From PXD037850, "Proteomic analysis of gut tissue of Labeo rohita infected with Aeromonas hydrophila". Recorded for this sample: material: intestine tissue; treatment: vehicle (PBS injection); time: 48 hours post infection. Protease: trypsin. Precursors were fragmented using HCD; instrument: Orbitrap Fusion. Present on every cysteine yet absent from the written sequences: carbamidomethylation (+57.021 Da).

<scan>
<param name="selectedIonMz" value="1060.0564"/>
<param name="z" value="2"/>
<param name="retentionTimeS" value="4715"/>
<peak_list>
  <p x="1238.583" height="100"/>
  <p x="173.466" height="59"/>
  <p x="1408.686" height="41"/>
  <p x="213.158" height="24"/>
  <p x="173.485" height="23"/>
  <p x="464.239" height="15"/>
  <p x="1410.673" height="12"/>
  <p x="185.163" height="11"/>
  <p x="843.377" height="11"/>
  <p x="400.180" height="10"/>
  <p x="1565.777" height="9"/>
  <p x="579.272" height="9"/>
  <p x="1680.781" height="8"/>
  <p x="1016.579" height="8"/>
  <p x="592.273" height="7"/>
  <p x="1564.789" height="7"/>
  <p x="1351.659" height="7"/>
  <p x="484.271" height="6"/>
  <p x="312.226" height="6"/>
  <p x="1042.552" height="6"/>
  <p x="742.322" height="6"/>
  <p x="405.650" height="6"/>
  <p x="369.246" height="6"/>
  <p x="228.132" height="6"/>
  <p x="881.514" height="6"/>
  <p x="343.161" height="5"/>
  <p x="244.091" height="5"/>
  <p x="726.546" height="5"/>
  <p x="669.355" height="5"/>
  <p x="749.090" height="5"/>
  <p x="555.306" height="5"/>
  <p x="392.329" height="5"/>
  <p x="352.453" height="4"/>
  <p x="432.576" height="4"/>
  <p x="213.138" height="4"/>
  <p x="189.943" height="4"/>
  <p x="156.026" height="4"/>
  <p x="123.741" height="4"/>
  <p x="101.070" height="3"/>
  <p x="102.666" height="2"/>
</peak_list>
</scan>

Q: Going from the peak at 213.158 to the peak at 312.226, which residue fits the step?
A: Peak-to-peak difference 99.068; matches valine (V), residue mass 99.068.

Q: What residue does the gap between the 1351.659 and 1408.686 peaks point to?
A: With a residue mass of 57.021, glycine (G) matches the gap of 57.027.

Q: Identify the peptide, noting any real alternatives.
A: VLVQDGVGLPNALTYDSTTR 0.99

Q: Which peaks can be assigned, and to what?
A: y11 = 1238.583, y13 = 1408.686, b2 = 213.158, y4 = 464.239, a2 = 185.163, y7 = 843.377, VQDG internal = 400.180, y5 = 579.272, y15 = 1564.789, y12 = 1351.659, b3 = 312.226, y6 = 742.322, VQ internal = 228.132, b9 = 881.514, QD internal = 244.091, b5 = 555.306, imm(Q) = 101.070

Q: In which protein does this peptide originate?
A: Nidogen-2 isoform X1 (ROHU_011376, A0A498LTT6), residues 1986 to 2005; the same sequence is also encoded elsewhere (other genes: 1).